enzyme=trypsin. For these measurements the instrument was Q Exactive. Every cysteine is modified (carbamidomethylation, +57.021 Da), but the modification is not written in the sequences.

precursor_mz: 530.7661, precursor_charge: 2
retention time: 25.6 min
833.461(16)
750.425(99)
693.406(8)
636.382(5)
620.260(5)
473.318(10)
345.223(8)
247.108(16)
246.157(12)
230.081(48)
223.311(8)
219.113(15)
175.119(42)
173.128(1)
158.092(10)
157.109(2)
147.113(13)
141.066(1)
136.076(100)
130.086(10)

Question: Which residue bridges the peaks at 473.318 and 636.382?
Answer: The residue matching the gap of 163.064 is tyrosine (Y), residue mass 163.063.

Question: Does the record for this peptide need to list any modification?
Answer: Yes. Mods: oxidation on M2.

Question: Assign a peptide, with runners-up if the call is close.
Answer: YM[Oxidation]GGYKVAR
Certainty: firm
Alternative assignments: none found

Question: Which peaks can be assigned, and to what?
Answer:
ion	m/z
imm. Y	136.076
y1-H2O	157.109
y1-NH3	158.092
y1	175.119
y2	246.157
b2-CH4SO	247.108
y3	345.223
y4	473.318
y5	636.382
y6	693.406
y7	750.425
y8-CH4SO	833.461

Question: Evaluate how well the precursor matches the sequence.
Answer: The theoretical m/z is 530.7659, which gives an error of +0.5 ppm.

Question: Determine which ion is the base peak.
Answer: mz=136.076; ion=imm. Y; description=the immonium ion of tyrosine

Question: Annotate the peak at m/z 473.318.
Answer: At m/z 473.318: y4, corresponding to the last 4 residues (KVAR), charge 1+.

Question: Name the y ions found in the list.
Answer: y1, y2, y3, y4, y5, y6 and y7.